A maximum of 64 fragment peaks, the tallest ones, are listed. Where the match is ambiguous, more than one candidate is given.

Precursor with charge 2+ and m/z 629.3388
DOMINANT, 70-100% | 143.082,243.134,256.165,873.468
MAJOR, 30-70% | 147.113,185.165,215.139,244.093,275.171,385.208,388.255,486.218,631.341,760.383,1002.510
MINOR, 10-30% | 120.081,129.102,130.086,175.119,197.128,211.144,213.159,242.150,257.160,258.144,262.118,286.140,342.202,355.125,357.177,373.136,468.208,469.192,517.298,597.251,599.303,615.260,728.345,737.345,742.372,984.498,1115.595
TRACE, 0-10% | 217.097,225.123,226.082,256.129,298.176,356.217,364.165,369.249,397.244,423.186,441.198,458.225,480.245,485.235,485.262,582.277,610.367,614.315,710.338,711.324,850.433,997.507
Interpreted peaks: 147.113 y1 +K; 275.171 y2 +Q; 388.255 y3 +L; 517.298 y4 +E; 631.341 y5 +N; 760.383 y6 +E; 873.468 y7 +L; 1002.510 y8 +E; 1115.595 y9 +L; 143.082 b1 +(carb)-V; 256.165 b2 +L; 385.208 b3 +E; 129.102 y1-H2O; 130.086 y1-NH3; 257.160 y2-H2O; 258.144 y2-NH3; 614.315 y5-NH3; 742.372 y6-H2O; 984.498 y8-H2O; 215.139 LE-CO internal; 225.123 LE-H2O internal; 226.082 EN-H2O internal; 242.150 LQ internal; 243.134 LE internal; 244.093 EN internal; 355.125 ENE-H2O internal; 356.217 LEL internal; 357.177 LEN internal; 373.136 ENE internal; 485.235 NELQ internal; 485.262 LELE internal; 486.218 ELEN internal
Peptide: (carb)-VLELENELQK, 99%
Precursor error: +1.4 ppm; Intensity explained: 74%; Backbone bonds with an ion: 9 of 9; Protein: Huntingtin-interacting protein 1 (HIP1, O00291); Measured neutral mass: 1256.663 Da; Residues whose order the peaks leave open: none

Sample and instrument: The sample material stems from Homo sapiens. The sample: clinical group: histologically normal; time: adult; material: monocytes; extract: basic reversed-phase peptide fractionation; method: basic reversed-phase fractionation, LTQ Orbitrap Elite; fraction: 17. Proteolysis was carried out with trypsin. The peptide ions were fragmented by HCD.